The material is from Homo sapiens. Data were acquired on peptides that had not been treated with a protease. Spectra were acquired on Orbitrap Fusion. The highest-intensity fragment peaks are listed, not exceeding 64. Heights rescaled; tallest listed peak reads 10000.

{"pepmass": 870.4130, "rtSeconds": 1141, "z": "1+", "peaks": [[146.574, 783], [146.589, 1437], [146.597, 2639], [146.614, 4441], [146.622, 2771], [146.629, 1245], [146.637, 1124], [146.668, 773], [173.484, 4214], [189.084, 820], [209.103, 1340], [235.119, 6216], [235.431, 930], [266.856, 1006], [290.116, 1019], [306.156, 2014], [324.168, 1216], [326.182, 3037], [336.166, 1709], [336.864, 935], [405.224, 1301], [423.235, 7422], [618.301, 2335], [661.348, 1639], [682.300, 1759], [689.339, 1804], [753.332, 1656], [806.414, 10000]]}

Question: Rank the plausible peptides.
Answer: AM(ox)AASPHAV
Confidence: 0.99
Alternative assignments: n/a

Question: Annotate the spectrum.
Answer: 290.116 is b3; 306.156 is int(PHA); 326.182 is y3; 405.224 is y4-18; 423.235 is y4; 618.301 is b7-64; 682.300 is b7; 689.339 is b8-64; 753.332 is b8; 806.414 is precursor-64

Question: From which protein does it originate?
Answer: Heterogeneous nuclear ribonucleoprotein A0 (HNRNPA0, Q13151), residues 64 to 72.

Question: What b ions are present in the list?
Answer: b3, b7 and b8.